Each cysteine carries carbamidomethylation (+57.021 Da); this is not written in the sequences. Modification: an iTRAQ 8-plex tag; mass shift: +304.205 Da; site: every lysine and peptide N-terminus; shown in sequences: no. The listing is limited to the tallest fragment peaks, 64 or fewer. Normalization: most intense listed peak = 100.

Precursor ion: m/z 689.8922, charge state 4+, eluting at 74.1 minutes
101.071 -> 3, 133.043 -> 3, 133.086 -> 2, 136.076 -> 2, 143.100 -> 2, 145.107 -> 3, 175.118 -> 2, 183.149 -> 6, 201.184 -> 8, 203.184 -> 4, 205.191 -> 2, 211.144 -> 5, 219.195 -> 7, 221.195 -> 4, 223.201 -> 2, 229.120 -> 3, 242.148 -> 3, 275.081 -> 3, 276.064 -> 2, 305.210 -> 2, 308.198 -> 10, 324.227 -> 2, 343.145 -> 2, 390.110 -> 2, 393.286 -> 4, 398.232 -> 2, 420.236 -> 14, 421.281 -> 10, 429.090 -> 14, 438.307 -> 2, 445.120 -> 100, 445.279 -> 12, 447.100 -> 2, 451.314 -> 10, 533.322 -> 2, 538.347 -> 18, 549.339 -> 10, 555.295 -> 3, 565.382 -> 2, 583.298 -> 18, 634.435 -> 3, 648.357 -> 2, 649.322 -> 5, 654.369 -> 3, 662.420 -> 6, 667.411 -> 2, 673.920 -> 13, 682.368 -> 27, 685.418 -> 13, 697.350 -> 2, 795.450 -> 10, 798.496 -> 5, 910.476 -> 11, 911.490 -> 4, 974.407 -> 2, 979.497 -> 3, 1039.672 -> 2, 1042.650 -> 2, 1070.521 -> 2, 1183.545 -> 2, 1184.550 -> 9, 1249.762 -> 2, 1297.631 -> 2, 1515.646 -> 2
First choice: DYVLDCNILPPLLQLFSK
Assignment confidence: near certain, 99%
Also possible: n/a
Elemental formula: C114[13C]14H206N28[15N]2O34S; Monoisotopic mass: 2755.5444 Da; Precursor error: -1.7 ppm; Bond coverage: 13 of 17; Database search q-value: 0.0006; Source protein: Importin subunit alpha-5 (Kpna1, P83953); Position in protein: 205-222
Peak annotations: 451.314 -> y1, 538.347 -> y2, 685.418 -> y3, 798.496 -> y4, 1249.762 -> y8, 673.920 -> y9(2+), 420.236 -> b1, 583.298 -> b2, 682.368 -> b3, 795.450 -> b4, 910.476 -> b5, 1184.550 -> b7, 1297.631 -> b8, 667.411 -> y3-H2O, 654.369 -> a3, 308.198 -> LPP internal, 324.227 -> ILP internal, 390.110 -> DCN internal, 421.281 -> ILPP internal, 549.339 -> PPLLQ internal, 662.420 -> PPLLQL internal, 101.071 -> imm(Q), 133.043 -> imm(C(cam)), 136.076 -> imm(Y), 305.210 -> intact tag, 911.490 -> b5+i

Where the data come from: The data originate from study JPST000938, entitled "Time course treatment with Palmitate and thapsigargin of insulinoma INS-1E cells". Organism: Rattus rattus. Sample details: material: INS-1E insulinoma cells; strain: INS-1E. Digestion of the proteins employed trypsin. MS/MS on LTQ Orbitrap Velos, fragmentation by HCD.